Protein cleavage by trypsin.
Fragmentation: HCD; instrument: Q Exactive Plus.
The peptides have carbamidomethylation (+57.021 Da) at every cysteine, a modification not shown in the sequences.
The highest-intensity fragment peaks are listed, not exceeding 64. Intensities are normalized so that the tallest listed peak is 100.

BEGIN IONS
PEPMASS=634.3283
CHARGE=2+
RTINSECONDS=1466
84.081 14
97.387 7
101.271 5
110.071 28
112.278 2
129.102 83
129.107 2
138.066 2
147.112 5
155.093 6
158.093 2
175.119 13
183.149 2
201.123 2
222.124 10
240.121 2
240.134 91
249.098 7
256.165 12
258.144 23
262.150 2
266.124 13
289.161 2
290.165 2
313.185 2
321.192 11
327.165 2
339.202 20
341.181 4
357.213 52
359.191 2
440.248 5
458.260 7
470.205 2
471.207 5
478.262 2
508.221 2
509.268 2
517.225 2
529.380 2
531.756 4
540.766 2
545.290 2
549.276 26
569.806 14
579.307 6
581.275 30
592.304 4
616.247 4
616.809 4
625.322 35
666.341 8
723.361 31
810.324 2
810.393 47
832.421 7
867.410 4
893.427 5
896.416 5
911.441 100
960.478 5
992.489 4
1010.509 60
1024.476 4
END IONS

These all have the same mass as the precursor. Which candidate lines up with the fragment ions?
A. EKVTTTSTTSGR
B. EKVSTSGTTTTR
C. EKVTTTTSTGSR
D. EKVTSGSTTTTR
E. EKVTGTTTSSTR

D
Match counts for b and y ions: 8 for A, 11 for B, 9 for C, 14 for D and 10 for E.

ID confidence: 99%
Interpreted peaks: immonium K-NH3 at 84.081; y1-NH3 at 158.093; y1 at 175.119; internal VT at 201.123; b2-H2O at 240.134; b2 at 258.144; b3-H2O at 339.202; b3 at 357.213; b4-H2O at 440.248; b4 at 458.260; y4 at 478.262; b5 at 545.290; y11++ at 569.806; y5 at 579.307; precursor-H2O++ at 625.322; y6 at 666.341; y7 at 723.361; y8 at 810.393; y9-H2O at 893.427; y9 at 911.441; b10 at 992.489; y10 at 1010.509